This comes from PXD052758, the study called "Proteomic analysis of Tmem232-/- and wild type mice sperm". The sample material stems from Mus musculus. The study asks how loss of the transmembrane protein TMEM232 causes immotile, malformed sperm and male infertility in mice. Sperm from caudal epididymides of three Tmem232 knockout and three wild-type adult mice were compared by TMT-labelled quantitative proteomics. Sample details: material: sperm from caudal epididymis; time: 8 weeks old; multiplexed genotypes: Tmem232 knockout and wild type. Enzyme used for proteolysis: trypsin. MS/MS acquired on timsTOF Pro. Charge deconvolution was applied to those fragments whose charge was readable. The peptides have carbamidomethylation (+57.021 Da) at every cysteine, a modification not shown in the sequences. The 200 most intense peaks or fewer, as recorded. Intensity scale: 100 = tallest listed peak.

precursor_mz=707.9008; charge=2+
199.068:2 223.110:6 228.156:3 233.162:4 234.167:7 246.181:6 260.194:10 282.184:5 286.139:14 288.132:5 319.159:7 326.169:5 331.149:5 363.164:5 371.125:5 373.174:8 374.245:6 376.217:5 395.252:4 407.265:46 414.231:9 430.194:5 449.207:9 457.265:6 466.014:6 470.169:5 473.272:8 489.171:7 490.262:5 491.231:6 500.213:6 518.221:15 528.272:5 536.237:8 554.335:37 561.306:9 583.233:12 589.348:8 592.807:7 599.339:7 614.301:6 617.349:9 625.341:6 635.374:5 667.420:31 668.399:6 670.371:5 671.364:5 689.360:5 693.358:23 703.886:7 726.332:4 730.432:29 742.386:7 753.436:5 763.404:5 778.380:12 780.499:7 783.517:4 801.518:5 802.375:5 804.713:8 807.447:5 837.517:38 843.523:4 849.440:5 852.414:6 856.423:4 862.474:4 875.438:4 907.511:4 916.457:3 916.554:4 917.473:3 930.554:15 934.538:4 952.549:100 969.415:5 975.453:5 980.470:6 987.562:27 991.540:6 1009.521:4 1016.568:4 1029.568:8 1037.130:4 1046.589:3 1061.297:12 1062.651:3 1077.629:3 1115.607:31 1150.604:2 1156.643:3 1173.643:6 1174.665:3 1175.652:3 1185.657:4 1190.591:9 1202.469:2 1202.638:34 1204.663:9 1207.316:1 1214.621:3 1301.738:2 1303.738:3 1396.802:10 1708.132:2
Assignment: LVSYN(deam)GIIFFLK, 99%
Modified residues: deamidation on N5; Molecular formula: C71H107N13O17; Theoretical neutral mass: 1413.7908 Da; Error: -2.6 ppm; Matched intensity: 38%; Backbone bonds with an ion: 9 of 11; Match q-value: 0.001; Observed mass: 1413.787 Da
Labelled peaks: 260.194 y2, 407.265 y3, 554.335 y4, 667.420 y5, 780.499 y6, 837.517 y7, 952.549 y8, 1115.607 y9, 1202.638 y10, 592.807 y10-18^2, 282.184 b3-18, 286.139 N(deam)GI internal, 374.245 IIF internal